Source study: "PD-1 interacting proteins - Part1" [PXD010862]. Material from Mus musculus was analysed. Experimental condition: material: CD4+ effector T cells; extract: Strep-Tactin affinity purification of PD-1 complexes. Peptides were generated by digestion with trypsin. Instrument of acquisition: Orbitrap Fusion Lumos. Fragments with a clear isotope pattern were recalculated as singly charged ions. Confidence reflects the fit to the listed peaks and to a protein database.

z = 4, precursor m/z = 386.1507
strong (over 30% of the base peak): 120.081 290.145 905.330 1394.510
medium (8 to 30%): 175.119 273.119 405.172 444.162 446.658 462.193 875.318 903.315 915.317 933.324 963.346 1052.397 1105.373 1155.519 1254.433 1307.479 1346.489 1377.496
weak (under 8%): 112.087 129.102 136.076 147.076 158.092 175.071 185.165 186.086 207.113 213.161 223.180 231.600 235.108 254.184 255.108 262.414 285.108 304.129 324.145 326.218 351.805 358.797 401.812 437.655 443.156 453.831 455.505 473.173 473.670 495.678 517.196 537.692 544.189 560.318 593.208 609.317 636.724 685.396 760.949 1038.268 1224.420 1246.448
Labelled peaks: no assignments
Sequence: unassigned